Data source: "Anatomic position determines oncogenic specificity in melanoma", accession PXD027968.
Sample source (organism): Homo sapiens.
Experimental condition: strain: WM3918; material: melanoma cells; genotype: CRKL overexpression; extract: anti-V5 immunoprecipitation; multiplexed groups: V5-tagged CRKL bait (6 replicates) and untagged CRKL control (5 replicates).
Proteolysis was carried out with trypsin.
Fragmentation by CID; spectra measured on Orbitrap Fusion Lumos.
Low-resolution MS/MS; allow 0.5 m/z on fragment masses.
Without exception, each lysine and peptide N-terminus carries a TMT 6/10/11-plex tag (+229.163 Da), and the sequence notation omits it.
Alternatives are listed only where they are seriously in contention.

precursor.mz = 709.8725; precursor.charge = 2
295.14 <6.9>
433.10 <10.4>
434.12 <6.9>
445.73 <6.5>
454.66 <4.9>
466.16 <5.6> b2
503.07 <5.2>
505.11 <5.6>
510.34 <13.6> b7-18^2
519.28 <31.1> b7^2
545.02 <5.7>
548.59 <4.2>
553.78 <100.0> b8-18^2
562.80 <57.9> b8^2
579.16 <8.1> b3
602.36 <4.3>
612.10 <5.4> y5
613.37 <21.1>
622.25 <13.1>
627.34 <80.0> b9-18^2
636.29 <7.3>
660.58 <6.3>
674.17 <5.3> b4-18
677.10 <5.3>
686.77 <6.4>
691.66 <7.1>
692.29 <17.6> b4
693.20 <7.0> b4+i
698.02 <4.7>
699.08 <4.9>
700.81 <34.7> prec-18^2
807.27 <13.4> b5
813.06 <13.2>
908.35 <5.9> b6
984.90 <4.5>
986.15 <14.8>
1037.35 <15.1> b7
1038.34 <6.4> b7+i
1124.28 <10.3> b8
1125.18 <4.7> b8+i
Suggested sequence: VHILDTESFE (prob. 99%)
Modifications: only the fixed ones | Molecular formula: C61[13C]4H100N13[15N]O21 | Share of listed intensity explained: 71% | Backbone bonds with an ion: 7 of 9 | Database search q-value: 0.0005 | Protein match: Nucleolar GTP-binding protein 2 (GNL2, Q13823) | Residues: 132-141 | Neutral mass: 1417.730 Da | Cleavage: one end was not made by the enzyme